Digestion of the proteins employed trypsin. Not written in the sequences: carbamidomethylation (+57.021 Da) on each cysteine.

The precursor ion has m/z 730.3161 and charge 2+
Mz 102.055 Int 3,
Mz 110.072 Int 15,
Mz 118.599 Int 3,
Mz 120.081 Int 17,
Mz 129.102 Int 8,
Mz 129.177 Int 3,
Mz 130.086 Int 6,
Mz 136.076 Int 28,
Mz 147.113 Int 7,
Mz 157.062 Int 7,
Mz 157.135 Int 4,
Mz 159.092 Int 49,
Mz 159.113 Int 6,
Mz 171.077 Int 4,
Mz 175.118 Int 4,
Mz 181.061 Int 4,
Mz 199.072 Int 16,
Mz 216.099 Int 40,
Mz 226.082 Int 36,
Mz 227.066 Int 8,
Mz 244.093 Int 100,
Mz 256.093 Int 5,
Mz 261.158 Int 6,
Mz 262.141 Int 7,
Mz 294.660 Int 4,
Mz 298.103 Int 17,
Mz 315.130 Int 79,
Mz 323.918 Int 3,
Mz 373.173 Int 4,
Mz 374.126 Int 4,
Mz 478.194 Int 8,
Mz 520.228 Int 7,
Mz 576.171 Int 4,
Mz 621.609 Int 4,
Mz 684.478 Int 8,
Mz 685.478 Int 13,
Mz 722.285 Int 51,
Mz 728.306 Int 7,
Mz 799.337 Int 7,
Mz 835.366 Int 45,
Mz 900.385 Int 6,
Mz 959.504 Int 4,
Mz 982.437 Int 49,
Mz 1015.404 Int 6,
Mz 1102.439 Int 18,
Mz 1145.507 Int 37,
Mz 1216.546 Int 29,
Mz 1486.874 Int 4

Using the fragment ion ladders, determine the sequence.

The precursor appears at m/z 730.3161 with charge 2+; its neutral mass is 1458.618 Da.

y series, read from the C-terminus, starting from water plus a proton (19.018):
y1 147.113: +128.095 = K
y2 262.141: +115.028 = D
y4 520.228: +258.087 = a gap consistent with E + E
y6 722.285: +202.057 = perhaps D + S (order unknown)
y7 835.366: +113.081 = L/I
y8 982.437: +147.071 = F
y9 1145.507: +163.070 = Y
y10 1216.546: +71.039 = A
What is left from the last y ion to MH+: 243.08 = perhaps D + Q, or E + N (order unknown)

b series | from N-terminus | start H+ (1.007):
b2 244.093: +243.086 = perhaps D + Q, or E + N, or G + W (order unknown)
b3 315.130: +71.037 = A
b4 478.194: +163.064 = Y

These steps get as far as [243.086]AYFL[202.057][258.087]DK, leaving the gaps open. Leu and Ile weigh the same, so both are written L.

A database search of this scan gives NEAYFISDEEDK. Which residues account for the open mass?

NE weighs 243.086, for the gap of 243.086.
SD weighs 202.059, for the gap of 202.057.
EE weighs 258.085, for the gap of 258.087.
The peptide's calculated mass is 1458.615 Da.

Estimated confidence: 99%
Ions assigned: 102.055 is E immonium | 120.081 is F immonium | 129.102 is y1-H2O | 130.086 is y1-NH3 | 136.076 is Y immonium | 147.113 is y1 | 216.099 is a2 | 226.082 is b2-H2O | 227.066 is b2-NH3 | 244.093 is b2 | 261.158 is internal-FI | 262.141 is y2 | 298.103 is b3-NH3 | 315.130 is b3 | 373.173 is y3-H2O | 478.194 is b4 | 520.228 is y4 | 722.285 is y6 | 835.366 is y7 | 982.437 is y8 | 1145.507 is y9 | 1216.546 is y10